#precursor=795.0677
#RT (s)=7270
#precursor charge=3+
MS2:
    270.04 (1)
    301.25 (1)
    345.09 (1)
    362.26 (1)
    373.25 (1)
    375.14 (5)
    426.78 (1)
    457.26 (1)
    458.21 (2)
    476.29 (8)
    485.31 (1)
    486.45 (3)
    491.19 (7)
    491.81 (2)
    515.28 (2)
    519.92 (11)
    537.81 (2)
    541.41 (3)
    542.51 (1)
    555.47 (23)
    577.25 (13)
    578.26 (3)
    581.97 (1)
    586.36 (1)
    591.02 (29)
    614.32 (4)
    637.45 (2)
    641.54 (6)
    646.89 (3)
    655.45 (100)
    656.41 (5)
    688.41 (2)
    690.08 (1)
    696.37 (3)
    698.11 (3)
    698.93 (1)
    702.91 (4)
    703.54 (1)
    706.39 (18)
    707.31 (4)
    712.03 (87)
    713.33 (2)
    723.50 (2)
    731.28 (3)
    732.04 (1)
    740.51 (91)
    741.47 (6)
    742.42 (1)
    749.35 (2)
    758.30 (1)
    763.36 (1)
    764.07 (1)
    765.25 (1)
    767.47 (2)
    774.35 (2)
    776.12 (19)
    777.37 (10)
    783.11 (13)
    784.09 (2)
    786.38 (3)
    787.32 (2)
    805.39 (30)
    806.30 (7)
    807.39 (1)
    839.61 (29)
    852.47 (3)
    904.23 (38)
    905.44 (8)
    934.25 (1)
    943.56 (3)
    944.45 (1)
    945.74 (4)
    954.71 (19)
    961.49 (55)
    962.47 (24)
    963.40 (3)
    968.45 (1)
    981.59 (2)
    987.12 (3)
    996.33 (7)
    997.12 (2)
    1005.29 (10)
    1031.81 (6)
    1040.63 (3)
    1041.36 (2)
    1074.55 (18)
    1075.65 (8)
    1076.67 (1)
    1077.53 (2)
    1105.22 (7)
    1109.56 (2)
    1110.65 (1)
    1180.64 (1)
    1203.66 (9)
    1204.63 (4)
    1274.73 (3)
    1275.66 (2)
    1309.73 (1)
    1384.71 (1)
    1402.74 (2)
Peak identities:
375.14,y3
476.29,y4
577.25,y5
706.39,y6
805.39,y7
961.49,y9
1074.55,y10
537.81,y10++
1203.66,y11
1274.73,y12
1402.74,y14
723.50,b5
852.47,b6
491.19,b7++
519.92,b8++
1109.56,b9
555.47,b9++
591.02,b10++
655.45,b11++
712.03,b12++
740.51,b13++
839.61,b15++
904.23,b16++
954.71,b17++
1005.29,b18++
1105.22,b20++
688.41,y6-H2O
943.56,y9-H2O
702.91,b12-H2O++
578.26,y5 13C
707.31,y6 13C
806.30,y7 13C
944.45,y9-H2O 13C
962.47,y9 13C
1075.65,y10 13C
1110.65,b9 13C
1204.63,y11 13C
1275.66,y12 13C
Best match: (+229.16)-GIGHEEEGAAEIGVVETTAER
ID confidence: 99%
Modified residues: a TMT 6/10/11-plex tag on the N-terminus
Chemical formula: C97[13C]4H164N27[15N]O38
Mass error: -2.2 ppm
Bonds covered: 15 of 20
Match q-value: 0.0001
Residues the ladder does not order: G1-E5, A19-E20

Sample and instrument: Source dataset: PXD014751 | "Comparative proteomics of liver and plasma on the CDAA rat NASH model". Species of origin: Rattus norvegicus. The sample: strain: Han Wistar (RjHan:WI); time: 12 weeks on diet; diet: CDAA and CSAA animals mixed in one TMT plex. Protein cleavage by trypsin. Instrument used: Orbitrap Fusion Lumos. Fragmentation used: CID. MS2 resolution: low (0.5 m/z tolerance).